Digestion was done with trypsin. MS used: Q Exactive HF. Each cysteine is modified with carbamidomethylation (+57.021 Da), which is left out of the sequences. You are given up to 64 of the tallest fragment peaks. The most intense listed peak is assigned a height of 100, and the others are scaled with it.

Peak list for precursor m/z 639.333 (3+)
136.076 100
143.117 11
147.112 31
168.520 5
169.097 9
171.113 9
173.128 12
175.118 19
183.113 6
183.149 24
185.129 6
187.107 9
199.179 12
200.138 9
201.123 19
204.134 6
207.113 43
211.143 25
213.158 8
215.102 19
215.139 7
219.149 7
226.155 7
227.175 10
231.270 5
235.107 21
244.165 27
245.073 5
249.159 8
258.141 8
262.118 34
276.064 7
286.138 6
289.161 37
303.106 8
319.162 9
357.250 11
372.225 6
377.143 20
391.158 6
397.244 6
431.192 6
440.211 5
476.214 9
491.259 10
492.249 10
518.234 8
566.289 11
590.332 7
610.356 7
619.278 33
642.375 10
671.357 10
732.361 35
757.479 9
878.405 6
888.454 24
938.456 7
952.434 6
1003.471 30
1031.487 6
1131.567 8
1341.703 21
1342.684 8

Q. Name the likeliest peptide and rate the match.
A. VDFNVPLKDGVITNDNR
P(correct): 0.99

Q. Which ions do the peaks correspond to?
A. 175.118 = y1, 289.161 = y2, 518.234 = y4, 619.278 = y5, 732.361 = y6, 888.454 = y8, 1003.471 = y9, 1131.567 = y10, 566.289 = y10 2+, 1341.703 = y12, 671.357 = y12 2+, 215.102 = b2, 476.214 = b4, 187.107 = a2, 377.143 = DFN internal, 610.356 = PLKDGV internal

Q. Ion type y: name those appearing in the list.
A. y1, y2, y4, y5, y6, y8, y9, y10 and y12.

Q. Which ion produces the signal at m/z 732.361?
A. m/z 732.361 is due to y6, that is, the last 6 residues (ITNDNR), charge 1+.

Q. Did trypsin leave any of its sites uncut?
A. 1, located after K8.

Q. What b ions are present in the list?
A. b2 and b4.